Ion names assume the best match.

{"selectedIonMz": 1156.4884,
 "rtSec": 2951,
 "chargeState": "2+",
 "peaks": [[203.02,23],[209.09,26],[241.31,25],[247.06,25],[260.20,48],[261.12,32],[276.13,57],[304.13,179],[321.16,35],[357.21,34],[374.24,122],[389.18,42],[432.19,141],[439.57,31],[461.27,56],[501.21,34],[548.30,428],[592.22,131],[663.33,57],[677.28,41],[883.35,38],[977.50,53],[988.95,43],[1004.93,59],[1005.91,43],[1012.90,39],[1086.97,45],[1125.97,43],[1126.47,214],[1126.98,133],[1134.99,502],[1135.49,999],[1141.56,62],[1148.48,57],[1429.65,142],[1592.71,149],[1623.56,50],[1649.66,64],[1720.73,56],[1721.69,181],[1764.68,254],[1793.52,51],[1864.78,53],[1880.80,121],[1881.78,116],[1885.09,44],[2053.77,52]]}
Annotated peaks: 260.20 y2 +LK, 374.24 y3 +N, 461.27 y4 +S, 548.30 y5 +S, 663.33 y6 +D, 977.50 y9 +RSA, 1429.65 y12 +C[Carbamidomethyl]EY, 1592.71 y13 +Y, 1880.80 y15 +C[Carbamidomethyl]Q, 1004.93 y16(2+) +Q, 304.13 b2 +[Carbamyl]-PY, 432.19 b3 +Q, 592.22 b4 +C[Carbamidomethyl], 883.35 b6 +QY, 1649.66 b12, 1764.68 b13 +D, 357.21 y3-17, 276.13 a2
Peptide matches:
* [Carbamyl]-PYQC[Carbamidomethyl]QYC[Carbamidomethyl]EYRSADSSNLK [near certain, 99%]
Mods: carbamylation on the N-terminus, carbamidomethylation on C4 and carbamidomethylation on C7
Elemental formula: C96H142N28O35S2
Calculated monoisotopic mass: 2310.9634 Da
Precursor error: -0.5 ppm
Bonds covered: 11 of 17

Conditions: Sample: Homo sapiens. Recorded for this sample: strain: U2OS; treatment: hydroxyurea; time: 24 h; extract: His10-SUMO-2 conjugate purification (denaturing). Proteins were proteolysed with trypsin. Fragmentation was carried out by HCD.